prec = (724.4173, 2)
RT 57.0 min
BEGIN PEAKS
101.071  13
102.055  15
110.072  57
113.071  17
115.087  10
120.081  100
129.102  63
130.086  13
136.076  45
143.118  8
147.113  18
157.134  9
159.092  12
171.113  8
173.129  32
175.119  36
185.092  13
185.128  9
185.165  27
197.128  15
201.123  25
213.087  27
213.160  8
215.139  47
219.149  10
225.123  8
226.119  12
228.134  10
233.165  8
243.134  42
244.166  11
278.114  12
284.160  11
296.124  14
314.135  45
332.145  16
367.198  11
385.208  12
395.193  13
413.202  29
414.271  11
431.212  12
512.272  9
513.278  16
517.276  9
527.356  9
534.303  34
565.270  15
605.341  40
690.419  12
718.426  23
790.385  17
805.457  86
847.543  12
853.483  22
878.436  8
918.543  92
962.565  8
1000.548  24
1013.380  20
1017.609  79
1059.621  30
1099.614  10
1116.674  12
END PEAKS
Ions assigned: 102.055 -> a1, 136.076 -> Imm-Y, 157.134 -> internal-LA-CO, 173.129 -> internal-TV-CO, 175.119 -> y1, 185.128 -> internal-LA, 185.165 -> internal-VL-CO, 201.123 -> internal-TV, 213.087 -> b2-H2O, 213.160 -> internal-VL, 314.135 -> b3-H2O, 332.145 -> b3, 413.202 -> b4-H2O, 431.212 -> b4, 512.272 -> b5-H2O, 517.276 -> y4-NH3, 534.303 -> y4, 605.341 -> y5, 718.426 -> y6, 805.457 -> y7, 918.543 -> y8, 1017.609 -> y9, 1116.674 -> y10
Best candidate: ETTVVLSLAPYVR
Certainty: 90%
Competing matches: n/a
Elemental formula: C66H110N16O20
Calculated monoisotopic mass: 1446.8082 Da
Mass error: +8.2 ppm
Share of listed intensity explained: 48%
Bond coverage: 8 of 12
Precursor neutral mass: 1446.820 Da
Order not fixed by the main ion series: E1-T3, P10-V12

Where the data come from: Digestion: trypsin. What were the spectra measured on? Q Exactive HF-X.